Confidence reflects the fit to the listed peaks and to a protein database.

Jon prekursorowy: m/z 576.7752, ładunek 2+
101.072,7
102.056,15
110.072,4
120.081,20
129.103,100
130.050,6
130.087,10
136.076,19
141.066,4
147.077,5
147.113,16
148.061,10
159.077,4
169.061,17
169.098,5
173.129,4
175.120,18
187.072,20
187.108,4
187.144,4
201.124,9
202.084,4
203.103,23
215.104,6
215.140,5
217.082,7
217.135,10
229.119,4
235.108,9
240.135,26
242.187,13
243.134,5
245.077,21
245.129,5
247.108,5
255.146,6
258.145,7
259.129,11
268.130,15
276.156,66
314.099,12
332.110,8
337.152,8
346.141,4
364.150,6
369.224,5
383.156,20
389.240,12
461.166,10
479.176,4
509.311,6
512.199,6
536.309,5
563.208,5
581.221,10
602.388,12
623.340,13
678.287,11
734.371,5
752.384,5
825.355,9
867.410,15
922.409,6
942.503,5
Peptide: EGVDESFIKE
How sure: almost certain
Other possibilities: none close
Chemical formula: C50H77N11O20
Calculated mass: 1151.5346 Da
Precursor error: +1.1 ppm
Matched intensity: 41%
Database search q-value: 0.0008
Protein match: HEAT repeat-containing protein 1 (HEATR1, Q9H583)
Protein positions: 511-520
Taxon: Homo sapiens
Neutral mass: 1151.536 Da
Identified fragments: 102.056 a1, 120.081 imm F, 130.050 y1-H2O, 148.061 y1, 159.077 a2, 169.061 b2-H2O, 187.072 b2, 258.145 a3, 259.129 y2-NH3, 268.130 b3-H2O, 276.156 y2, 314.099 int DES-H2O, 332.110 int DES, 346.141 int ESF-H2O, 364.150 int ESF, 383.156 b4-H2O, 389.240 y3, 479.176 int DESF, 512.199 b5-H2O, 536.309 y4, 623.340 y5, 734.371 y6-H2O, 752.384 y6, 867.410 y7

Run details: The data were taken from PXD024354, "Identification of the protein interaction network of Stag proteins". The sample derives from Homo sapiens. Experimental condition: strain: HCT116 RAD21-mAID-mClover OsTIR1; material: chromatin-bound protein immunoprecipitate. Digestion enzyme: trypsin. Instrument: Q Exactive. Multiply charged fragments may be listed at their singly charged m/z, since the data were charge-deconvoluted.